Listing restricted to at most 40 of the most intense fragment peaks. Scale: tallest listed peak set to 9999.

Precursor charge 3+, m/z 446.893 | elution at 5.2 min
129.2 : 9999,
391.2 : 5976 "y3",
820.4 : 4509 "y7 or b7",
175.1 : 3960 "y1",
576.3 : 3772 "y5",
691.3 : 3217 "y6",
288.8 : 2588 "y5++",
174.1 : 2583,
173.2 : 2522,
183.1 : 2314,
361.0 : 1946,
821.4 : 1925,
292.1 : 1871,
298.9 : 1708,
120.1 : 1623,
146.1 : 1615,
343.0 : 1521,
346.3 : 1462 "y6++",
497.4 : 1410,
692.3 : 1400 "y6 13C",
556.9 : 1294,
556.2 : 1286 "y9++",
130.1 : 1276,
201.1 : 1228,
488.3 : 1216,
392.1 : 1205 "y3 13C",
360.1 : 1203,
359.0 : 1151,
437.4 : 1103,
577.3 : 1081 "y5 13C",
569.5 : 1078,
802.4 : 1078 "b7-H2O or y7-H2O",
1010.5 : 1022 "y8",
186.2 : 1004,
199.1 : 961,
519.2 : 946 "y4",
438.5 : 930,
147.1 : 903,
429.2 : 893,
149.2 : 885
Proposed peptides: {"KVTW[Trp->Kynurenin]EDGKSER": 0.90}
Molecular formula: C56H91N17O21
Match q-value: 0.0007
Taxon: Escherichia coli
Observed mass: 1337.657 Da

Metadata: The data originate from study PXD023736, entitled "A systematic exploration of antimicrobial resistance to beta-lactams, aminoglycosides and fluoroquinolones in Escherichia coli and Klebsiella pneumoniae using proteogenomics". Sampled organism(s): Escherichia coli. Conditions of this sample: material: cell pellet; medium: Mueller-Hinton II broth; time: overnight culture. The digestion used trypsin. Fragmentation by HCD; spectra measured on Orbitrap Fusion Lumos. Fragment tolerance: 0.5 m/z.